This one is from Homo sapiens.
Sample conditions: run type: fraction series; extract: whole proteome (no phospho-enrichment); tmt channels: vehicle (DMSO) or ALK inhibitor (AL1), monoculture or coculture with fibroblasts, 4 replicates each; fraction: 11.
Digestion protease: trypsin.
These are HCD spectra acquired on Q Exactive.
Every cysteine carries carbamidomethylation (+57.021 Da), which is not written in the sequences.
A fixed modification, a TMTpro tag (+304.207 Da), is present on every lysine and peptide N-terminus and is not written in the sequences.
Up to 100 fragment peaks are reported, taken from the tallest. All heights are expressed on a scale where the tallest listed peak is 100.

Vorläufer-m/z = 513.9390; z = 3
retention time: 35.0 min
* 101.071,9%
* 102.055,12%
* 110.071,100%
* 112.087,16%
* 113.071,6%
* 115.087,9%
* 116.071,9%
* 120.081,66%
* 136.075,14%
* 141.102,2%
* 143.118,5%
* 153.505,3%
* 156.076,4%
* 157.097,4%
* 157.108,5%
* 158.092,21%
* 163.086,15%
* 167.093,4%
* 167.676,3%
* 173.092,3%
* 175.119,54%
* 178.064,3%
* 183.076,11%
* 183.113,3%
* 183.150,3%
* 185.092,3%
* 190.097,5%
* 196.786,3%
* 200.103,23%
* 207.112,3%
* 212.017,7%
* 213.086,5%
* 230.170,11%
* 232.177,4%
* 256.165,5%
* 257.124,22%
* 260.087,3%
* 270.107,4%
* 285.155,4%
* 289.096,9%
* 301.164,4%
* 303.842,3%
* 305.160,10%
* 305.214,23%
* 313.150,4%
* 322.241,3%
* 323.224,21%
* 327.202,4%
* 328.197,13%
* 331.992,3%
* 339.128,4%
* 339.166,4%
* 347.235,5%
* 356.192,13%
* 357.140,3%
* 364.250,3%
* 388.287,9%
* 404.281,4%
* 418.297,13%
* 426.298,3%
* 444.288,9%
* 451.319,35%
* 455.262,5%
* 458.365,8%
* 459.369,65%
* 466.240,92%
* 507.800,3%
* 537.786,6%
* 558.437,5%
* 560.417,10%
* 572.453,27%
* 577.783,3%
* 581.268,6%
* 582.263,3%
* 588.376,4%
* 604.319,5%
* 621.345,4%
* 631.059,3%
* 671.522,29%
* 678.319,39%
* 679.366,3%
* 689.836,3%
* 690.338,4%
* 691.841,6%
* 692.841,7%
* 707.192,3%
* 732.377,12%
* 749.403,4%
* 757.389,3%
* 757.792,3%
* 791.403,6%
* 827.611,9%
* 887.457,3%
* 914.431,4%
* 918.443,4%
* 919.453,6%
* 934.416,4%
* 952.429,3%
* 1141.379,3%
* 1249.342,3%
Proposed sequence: RCQLPDGSFR
Assignment confidence: firm
Elemental formula: C59[13C]7H107N19[15N]2O19S
Calculated monoisotopic mass: 1538.7948 Da
Precursor mass error: +0.2 ppm
Explained intensity: 36%
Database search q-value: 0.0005
Precursor neutral mass: 1538.795 Da
Residues whose order the peaks leave open: R1-C2, G7-F9
Fragment matches:
mz,ion
101.071,Q immonium
112.087,R-NH3 immonium
120.081,F immonium
157.108,y1-H2O
158.092,y1-NH3
175.119,y1
260.087,internal DGS
270.107,internal PDG
305.160,y2-NH3
305.214,whole tag
357.140,internal PDGS
466.240,y4
537.786,b6^2+
581.268,y5
604.319,b2-NH3
621.345,b2
678.319,y6
732.377,b3-NH3
749.403,b3
791.403,y7
919.453,y8